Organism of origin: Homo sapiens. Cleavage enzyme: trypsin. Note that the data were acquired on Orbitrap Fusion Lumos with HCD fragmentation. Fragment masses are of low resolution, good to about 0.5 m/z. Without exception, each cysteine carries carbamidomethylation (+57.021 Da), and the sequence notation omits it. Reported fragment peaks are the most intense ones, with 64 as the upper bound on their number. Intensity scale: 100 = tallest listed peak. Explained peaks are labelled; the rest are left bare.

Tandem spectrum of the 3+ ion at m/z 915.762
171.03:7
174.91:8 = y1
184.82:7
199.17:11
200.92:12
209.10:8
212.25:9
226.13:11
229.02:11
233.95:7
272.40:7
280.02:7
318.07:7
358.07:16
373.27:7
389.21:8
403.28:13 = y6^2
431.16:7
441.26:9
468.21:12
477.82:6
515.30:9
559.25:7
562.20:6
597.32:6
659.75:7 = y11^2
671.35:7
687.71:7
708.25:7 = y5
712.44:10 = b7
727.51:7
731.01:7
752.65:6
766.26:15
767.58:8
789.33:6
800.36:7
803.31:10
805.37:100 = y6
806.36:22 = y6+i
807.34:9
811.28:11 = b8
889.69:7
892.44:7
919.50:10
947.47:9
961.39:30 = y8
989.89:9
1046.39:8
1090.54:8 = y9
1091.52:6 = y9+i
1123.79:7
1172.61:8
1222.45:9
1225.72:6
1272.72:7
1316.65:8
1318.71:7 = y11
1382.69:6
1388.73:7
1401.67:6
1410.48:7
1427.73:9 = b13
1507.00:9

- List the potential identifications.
  SPSPLMVVDNEEEPMEGVPLEQYR (0.99)

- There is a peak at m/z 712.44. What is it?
  Ion: b7. m/z: 712.44. Corresponds to the first 7 residues (SPSPLMV), charge 1+.

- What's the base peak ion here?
  That's y6 at m/z 805.37, in other words the last 6 residues (PLEQYR), charge 1+.

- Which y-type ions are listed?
  y1, y5, y6, y8, y9 and y11.